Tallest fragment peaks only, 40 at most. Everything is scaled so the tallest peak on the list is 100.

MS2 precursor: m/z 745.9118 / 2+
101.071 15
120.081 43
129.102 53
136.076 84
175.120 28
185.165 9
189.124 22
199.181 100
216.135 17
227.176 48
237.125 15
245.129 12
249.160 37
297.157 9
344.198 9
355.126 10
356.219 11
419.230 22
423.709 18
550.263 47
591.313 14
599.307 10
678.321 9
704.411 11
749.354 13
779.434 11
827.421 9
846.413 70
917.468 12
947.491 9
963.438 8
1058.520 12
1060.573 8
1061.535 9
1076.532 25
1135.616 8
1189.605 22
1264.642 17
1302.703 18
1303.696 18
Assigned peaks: 189.124 y(2) +IG | 779.434 y(7) | 1135.616 y(10) +ENL | 1264.642 y(11) +E | 227.176 b(2) +II | 356.219 b(3) +E | 599.307 b(5) +EN | 827.421 b(7) +LD | 1061.535 b(9) +FS | 1189.605 b(10) +K | 1302.703 b(11) +I | 199.181 a(2) | 120.081 imm F | 1303.696 b(11) iso1
Interpretation: IIEENLDFSKIIG (secure, 99%)
Elemental formula: C68H111N15O22 | Calculated monoisotopic mass: 1489.8028 Da | Share of listed intensity explained: 38% | Cleavages seen: 8 of 12 | Protein match: Probable cobyric acid synthase (cobQ, Q6LXX9) | Measured neutral mass: 1489.809 Da

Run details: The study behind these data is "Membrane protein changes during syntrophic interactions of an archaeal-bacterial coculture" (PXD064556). Organisms in this study: Nitratidesulfovibrio vulgaris str. Hildenborough and Methanococcus maripaludis S2. Sample conditions: treatment: monoculture; material: whole cells; medium: CCMA medium, anaerobic, 37 °C; time: stationary phase. Proteolysis: trypsin. The instrument was Orbitrap Exploris 480, and the fragmentation method was HCD.